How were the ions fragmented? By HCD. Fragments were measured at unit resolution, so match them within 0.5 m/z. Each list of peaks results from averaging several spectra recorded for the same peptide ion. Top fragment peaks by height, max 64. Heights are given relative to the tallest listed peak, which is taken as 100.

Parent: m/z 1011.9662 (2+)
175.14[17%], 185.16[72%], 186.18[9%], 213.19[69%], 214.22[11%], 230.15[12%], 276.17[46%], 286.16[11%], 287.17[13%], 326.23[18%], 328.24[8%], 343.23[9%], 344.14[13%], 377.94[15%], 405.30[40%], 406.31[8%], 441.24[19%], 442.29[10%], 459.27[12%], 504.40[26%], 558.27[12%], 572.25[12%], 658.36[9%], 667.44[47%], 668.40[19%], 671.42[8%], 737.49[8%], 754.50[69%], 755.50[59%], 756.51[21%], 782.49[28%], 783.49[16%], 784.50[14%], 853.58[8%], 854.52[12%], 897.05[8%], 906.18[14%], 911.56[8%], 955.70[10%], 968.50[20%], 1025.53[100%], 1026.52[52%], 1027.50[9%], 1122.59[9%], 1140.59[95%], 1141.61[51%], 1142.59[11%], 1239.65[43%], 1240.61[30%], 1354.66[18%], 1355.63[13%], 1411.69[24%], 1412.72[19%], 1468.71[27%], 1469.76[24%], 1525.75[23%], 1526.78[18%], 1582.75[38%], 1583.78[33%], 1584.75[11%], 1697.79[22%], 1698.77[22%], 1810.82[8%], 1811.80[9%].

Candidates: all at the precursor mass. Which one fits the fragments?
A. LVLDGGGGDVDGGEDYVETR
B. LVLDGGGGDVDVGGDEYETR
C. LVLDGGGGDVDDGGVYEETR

(A)
Matched b and y ions: 24 for A, 19 for B and 20 for C.

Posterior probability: 0.99
Assignments:
175.14 → y1
185.16 → a2
213.19 → b2
276.17 → y2
326.23 → b3
405.30 → y3
406.31 → y3 13C
441.24 → b4
504.40 → y4
667.44 → y5
668.40 → y5 13C
754.50 → y15-18(2+)
782.49 → y6
783.49 → y6 13C
784.50 → b9
897.05 → y18-18(2+)
906.18 → y18(2+)
911.56 → y7
955.70 → y19(2+)
968.50 → y8
1025.53 → y9
1026.52 → y9 13C
1122.59 → y10-18
1140.59 → y10
1141.61 → y10 13C
1239.65 → y11
1240.61 → y11 13C
1354.66 → y12
1355.63 → y12 13C
1411.69 → y13
1412.72 → y13 13C
1468.71 → y14
1469.76 → y14 13C
1525.75 → y15
1526.78 → y15 13C
1582.75 → y16
1583.78 → y16 13C
1697.79 → y17
1698.77 → y17 13C
1810.82 → y18
1811.80 → y18 13C